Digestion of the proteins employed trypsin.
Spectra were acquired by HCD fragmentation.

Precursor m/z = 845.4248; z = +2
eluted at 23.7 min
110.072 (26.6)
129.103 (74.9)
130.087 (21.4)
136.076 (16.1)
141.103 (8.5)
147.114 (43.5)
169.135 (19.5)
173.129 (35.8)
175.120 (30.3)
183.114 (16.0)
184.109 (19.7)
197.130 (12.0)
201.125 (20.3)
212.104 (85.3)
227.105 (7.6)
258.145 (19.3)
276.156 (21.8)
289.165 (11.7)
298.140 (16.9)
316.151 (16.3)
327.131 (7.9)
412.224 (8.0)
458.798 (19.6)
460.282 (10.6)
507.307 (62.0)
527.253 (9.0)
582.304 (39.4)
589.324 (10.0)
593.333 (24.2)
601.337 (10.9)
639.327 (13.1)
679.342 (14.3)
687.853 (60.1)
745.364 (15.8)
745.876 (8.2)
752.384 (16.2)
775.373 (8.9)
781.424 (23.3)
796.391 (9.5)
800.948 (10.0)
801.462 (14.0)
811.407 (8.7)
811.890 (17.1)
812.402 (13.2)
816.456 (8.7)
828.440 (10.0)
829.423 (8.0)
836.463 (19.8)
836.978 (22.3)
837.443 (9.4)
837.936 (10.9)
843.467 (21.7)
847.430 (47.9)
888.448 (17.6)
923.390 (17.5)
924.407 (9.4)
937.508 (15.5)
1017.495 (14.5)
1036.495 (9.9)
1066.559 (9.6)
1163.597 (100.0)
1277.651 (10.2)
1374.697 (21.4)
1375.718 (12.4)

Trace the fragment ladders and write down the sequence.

With a charge of 2+, the precursor at m/z 845.4248 amounts to 1688.835 Da as a neutral molecule.

y ions read from the C-terminal end; the starting point is water plus a proton (19.018):
y1 147.114: +128.096 = K
y2 276.156: +129.042 = E
y4 460.282: +184.126 = tentatively A + L/I, order unknown
y5 589.324: +129.042 = E
y6 752.384: +163.060 = Y
y8 937.508: +185.124 = tentatively G + K, order unknown
y9 1066.559: +129.051 = E
y10 1163.597: +97.038 = P
y11 1277.651: +114.054 = N
y12 1374.697: +97.046 = P
Last y ion to whole peptide (MH+): 315.15 = an unassigned stretch

b ladder, starting at 1.007 for a proton, read from the N-terminus:
b2 201.125: +200.118 = tentatively L/I + S, or T + V, order unknown
b3 316.151: +115.026 = D
b5 527.253: +211.102 = tentatively N + P, order unknown

That gives <200.118>DPNPE<185.124>YE<184.126>EK; these steps do not settle the rest.

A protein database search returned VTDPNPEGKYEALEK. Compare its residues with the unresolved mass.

VT accounts for the 200.118 gap (calc. 200.116).
GK accounts for the 185.124 gap (calc. 185.116).
AL accounts for the 184.126 gap (calc. 184.121).
Its calculated mass is 1688.826 Da, and the precursor gives 1688.835.

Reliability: 90%
Fragment matches: {"129.103": "y1-H2O", "130.087": "y1-NH3", "136.076": "immonium Y", "147.114": "y1", "173.129": "a2", "183.114": "b2-H2O", "184.109": "internal PN-CO", "201.125": "b2", "212.104": "internal PN", "227.105": "internal PE", "258.145": "y2-H2O", "276.156": "y2", "298.140": "b3-H2O", "316.151": "b3", "327.131": "internal DPN", "412.224": "internal PEGK", "460.282": "y4", "527.253": "b5", "582.304": "y10++", "589.324": "y5", "639.327": "y11++", "679.342": "y12-NH3++", "687.853": "y12++", "745.364": "y13++", "752.384": "y6", "937.508": "y8", "1066.559": "y9", "1163.597": "y10", "1277.651": "y11", "1374.697": "y12"}